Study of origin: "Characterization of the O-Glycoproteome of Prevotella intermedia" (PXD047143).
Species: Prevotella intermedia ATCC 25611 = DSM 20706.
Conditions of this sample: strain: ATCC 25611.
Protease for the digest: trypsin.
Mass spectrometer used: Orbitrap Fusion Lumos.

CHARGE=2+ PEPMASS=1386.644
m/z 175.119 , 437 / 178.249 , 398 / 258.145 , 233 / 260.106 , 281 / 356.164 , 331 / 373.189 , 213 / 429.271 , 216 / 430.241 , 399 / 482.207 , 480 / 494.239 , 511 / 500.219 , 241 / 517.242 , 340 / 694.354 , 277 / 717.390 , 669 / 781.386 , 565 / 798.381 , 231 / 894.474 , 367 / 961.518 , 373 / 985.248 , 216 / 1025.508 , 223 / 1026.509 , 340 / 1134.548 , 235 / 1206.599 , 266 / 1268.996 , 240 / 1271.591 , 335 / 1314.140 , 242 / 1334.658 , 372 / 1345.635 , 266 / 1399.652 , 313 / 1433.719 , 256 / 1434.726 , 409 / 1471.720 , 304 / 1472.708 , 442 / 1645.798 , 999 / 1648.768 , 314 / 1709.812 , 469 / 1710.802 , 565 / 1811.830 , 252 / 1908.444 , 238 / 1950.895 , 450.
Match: QMLSGIQGM[Oxidation]TPDVQNMMLSSIATM[Oxidation]R, low; or QMLSGIQGM[Oxidation]TPDVQNMMLSSLATM[Oxidation]R, low
Leucine and isoleucine cannot be told apart here.
Precursor neutral mass: 2771.273 Da
Ions assigned for the leading candidate:
ion	m/z
y1	175.12
y4	494.24
y6	694.35
y7	781.39
y8	894.47
y9	1025.51
y15	1709.81
b2	260.11
b3	373.19
b5	517.24
y4-CH4SO	430.24
y7-CH4SO	717.39
y9-CH4SO	961.52
y11-CH4SO	1206.60
y12-CH4SO	1334.66
y13-CH4SO	1433.72
y15-CH4SO	1645.80
y18-CH4SO	1950.90
b3-NH3	356.16
b5-NH3	500.22
b8-NH3	798.38
internal LSG	258.15
y13-CH4SO 13C	1434.73
y15 13C	1710.80